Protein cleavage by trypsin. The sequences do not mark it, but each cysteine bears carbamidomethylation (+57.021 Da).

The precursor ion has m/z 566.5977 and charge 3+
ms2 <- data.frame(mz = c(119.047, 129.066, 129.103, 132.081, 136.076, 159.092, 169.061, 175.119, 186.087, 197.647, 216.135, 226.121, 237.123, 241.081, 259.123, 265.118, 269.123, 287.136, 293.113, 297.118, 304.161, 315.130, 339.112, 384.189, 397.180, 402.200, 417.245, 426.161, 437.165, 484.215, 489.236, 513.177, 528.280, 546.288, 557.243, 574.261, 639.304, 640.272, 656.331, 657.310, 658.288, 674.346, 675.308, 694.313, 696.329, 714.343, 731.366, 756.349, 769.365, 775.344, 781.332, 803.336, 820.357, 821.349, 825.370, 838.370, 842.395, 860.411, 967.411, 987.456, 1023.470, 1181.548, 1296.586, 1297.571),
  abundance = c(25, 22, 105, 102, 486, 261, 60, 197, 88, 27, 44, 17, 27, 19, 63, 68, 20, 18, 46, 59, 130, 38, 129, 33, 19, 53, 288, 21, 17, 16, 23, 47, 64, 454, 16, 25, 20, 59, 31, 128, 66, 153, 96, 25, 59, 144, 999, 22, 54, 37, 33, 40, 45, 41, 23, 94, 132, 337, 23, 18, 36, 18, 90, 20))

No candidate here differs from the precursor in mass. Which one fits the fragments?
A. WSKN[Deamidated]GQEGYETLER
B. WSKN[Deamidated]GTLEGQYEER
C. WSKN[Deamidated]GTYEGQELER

Answer: C
Count the b and y ions that match: 8 for A, 9 for B and 16 for C.

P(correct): 98%
Fragment matches: 136.076 Y immonium, 159.092 W immonium, 175.119 y1+, 186.087 int(GQ), 216.135 int(SK), 237.123 int(TY-CO), 259.123 b4++, 265.118 int(TY), 287.136 y2-NH3+, 293.113 int(YE), 297.118 int(EGQ-H2O), 304.161 y2+, 315.130 int(EGQ), 402.200 int(KN[Deamidated]GT), 417.245 y3+, 437.165 int(N[Deamidated]GTY), 484.215 b8++, 528.280 y4-H2O+, 546.288 y4+, 574.261 b5+, 640.272 y11-NH3++, 656.331 y5-H2O+, 658.288 b6-NH3+, 674.346 y5+, 675.308 b6+, 714.343 y6-NH3+, 731.366 y6+, 756.349 y13++, 820.357 b7-H2O+, 821.349 b7-NH3+, 838.370 b7+, 842.395 y7-H2O+, 860.411 y7+, 967.411 b8+, 1023.470 y8+, 1181.548 y10+